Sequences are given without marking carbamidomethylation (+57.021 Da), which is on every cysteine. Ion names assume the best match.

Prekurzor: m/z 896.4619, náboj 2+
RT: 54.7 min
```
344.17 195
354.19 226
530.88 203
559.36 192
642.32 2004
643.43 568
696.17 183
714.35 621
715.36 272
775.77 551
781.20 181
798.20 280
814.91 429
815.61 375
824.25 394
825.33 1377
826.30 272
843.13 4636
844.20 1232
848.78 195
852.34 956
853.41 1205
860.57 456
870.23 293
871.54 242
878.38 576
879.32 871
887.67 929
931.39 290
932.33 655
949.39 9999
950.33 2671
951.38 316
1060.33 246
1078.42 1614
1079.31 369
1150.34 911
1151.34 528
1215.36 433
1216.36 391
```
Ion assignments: y5 (642.32), y7 +PL (852.34), y8 +P (949.39), y9 +E (1078.42), y10 +H (1215.36), y13^2 +TFS (775.77), b7 (714.35), b8 +E (843.13), b11 +PPL (1150.34), y8-18 (931.39), y8-17 (932.33), y9-18 (1060.33), b7-18 (696.17), b8-18 (825.33), prec-18^2 (887.67), y5 iso1 (643.43), b7 iso1 (715.36), b8-18 iso1 (826.30), b8 iso1 (844.20), y8 iso1 (950.33), y9 iso1 (1079.31), b11 iso1 (1151.34), y10 iso1 (1216.36)
Sequences that fit: {"AGLTFSHEPPLPQNQR": "90%"}
Elemental formula: C79H122N24O24
Monoisotopic mass: 1790.9064 Da
Error: +1.6 ppm
Explained intensity: 83%
Order taken from the database: A1-L3, T4-S6, P10-L11, P12-R16

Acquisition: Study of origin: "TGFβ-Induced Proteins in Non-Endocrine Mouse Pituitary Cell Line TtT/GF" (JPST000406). The biological source of the sample is Mus musculus. Sample conditions: strain: TtT/GF; material: cultured cells; silac mix: vehicle (light) and SB431542 TGFβ receptor I inhibitor (heavy); fraction: fraction 16. Protease: trypsin. Tandem mass spectra were obtained on LTQ Orbitrap. Fragment tolerance: 0.5 m/z.